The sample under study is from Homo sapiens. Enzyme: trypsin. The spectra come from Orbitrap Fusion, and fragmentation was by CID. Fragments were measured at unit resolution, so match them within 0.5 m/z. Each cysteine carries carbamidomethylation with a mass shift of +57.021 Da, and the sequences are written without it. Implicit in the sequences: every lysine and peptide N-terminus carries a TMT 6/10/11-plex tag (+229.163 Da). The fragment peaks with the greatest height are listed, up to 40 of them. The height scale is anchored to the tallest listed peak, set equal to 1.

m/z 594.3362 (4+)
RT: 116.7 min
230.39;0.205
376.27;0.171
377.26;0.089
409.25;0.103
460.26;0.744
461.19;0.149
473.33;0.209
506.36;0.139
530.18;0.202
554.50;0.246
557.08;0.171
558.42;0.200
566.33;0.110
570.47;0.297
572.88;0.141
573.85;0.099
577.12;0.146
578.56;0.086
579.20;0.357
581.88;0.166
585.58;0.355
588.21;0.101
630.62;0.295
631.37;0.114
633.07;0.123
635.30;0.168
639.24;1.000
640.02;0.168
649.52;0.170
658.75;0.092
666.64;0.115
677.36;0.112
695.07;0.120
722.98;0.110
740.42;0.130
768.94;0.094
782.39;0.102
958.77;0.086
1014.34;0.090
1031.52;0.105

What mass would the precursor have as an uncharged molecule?
Subtract 1.00728 from the m/z and multiply the result by 4: 2373.316 Da.

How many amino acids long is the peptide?
17 residues long.

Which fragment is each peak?
460.26 (y4), 409.25 (y5²⁺ +K), 630.62 (y9²⁺), 695.07 (y10²⁺ +E), 558.42 (b8²⁺), 658.75 (b10²⁺ +SL), 722.98 (b11²⁺ +E), 649.52 (b10-H2O²⁺), 461.19 (y4+i)

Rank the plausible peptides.
ILDATDQESLELKPTSR (99%)

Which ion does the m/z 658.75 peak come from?
The ion b10²⁺ gives the peak at m/z 658.75; it corresponds to the first 10 residues (ILDATDQESL), charge 2+.

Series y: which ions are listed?
y4, y5, y9 and y10.